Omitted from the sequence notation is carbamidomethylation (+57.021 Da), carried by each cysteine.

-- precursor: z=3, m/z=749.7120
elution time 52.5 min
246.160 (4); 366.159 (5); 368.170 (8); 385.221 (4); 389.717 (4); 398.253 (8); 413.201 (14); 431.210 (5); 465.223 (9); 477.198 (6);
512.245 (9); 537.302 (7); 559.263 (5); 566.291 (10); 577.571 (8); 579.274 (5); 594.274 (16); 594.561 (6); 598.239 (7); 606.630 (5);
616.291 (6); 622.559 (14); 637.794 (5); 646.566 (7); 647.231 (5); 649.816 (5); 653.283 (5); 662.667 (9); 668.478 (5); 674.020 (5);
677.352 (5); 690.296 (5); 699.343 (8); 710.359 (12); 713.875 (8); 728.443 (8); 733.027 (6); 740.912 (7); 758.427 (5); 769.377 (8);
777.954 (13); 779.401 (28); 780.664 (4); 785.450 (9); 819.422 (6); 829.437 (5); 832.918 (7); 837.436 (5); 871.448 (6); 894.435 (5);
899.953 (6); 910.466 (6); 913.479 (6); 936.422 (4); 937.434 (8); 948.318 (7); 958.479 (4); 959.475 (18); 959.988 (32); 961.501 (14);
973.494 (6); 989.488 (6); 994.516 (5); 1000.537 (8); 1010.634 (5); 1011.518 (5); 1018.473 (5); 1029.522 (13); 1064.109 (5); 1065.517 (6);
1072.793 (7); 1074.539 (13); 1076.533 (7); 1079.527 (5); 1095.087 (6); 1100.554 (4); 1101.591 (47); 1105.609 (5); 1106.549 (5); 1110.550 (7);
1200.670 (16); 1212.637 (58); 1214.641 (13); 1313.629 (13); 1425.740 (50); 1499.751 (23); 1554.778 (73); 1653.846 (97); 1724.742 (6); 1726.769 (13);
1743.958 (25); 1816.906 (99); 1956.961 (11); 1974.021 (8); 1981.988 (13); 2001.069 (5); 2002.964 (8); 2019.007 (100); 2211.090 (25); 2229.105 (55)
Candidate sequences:
  VETTYVENVPEGADAERVIR | good
Modified residues: none
Formula: C96H155N27O35
Intensity explained: 42%
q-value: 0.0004
Residues whose order the peaks leave open: P10-R20
Peak annotations: {"1212.637": "y11", "1425.740": "y13", "1554.778": "y14", "1653.846": "y15", "1816.906": "y16", "959.475": "y17^2", "2019.007": "y18", "1074.539": "y19^2", "431.210": "b4", "594.274": "b5", "936.422": "b8", "769.377": "y14-17^2", "899.953": "y16-18^2", "1065.517": "y19-18^2", "413.201": "b4-18", "1018.473": "b9-17"}

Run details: Proteolysis: trypsin. Run on timsTOF Pro.